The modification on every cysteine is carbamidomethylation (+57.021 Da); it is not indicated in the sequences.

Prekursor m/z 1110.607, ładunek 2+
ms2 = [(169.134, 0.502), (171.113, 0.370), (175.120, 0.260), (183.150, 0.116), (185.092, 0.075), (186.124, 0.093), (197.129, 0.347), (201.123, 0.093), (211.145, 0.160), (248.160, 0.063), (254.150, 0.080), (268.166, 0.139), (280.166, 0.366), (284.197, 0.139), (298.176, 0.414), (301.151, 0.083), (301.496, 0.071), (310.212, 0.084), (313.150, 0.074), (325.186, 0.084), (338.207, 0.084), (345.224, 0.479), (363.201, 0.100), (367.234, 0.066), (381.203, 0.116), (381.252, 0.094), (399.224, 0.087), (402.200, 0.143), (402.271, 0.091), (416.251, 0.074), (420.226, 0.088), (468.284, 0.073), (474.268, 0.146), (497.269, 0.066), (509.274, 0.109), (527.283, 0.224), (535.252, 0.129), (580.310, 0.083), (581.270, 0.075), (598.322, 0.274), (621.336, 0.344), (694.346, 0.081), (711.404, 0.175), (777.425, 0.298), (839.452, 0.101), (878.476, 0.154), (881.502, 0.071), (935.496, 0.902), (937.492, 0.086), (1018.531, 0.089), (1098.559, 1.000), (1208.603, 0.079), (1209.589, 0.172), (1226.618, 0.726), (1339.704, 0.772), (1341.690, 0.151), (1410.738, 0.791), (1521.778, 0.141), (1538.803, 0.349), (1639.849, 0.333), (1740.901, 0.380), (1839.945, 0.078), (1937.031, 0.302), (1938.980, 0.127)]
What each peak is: y1 at 175.12; y3 at 345.22; y4 at 474.27; y5 at 621.34; y7 at 777.43; y8 at 878.48; y9 at 935.50; y10 at 1098.56; y11 at 1226.62; y12 at 1339.70; y13 at 1410.74; y14 at 1538.80; y15 at 1639.85; y16 at 1740.90; y17 at 1839.95; y18 at 1937.03; b2 at 171.11; b3 at 284.20; b4 at 381.25; b9 at 881.50; y11-H2O at 1208.60; y11-NH3 at 1209.59; y14-NH3 at 1521.78; int(PV-CO) at 169.13; int(LP-CO) at 183.15; int(PV) at 197.13; int(VT) at 201.12; int(LP) at 211.15; int(PVT-H2O) at 280.17; int(PVT) at 298.18; int(TQA) at 301.15; int(VLP) at 310.21; int(PVTT) at 399.22; int(TTQA) at 402.20; int(PVTTQ) at 527.28; int(PVTTQA) at 598.32
Matches:
1) AVLPVTTQALQYGTGVFEGIR, 0.99
Modified residues: none; Elemental formula: C101H162N26O30; Intensity explained: 81%; Bonds covered: 17 of 20; Observed mass: 2219.199 Da; Order taken from the database: A1-V2, G15-V16, G19-I20

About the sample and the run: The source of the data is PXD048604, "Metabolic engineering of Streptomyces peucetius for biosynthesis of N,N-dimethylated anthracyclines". Taxon: Streptomyces peucetius subsp. caesius. The peptides come from proteins digested with trypsin. Acquisition details: instrument Q Exactive HF, fragmentation HCD.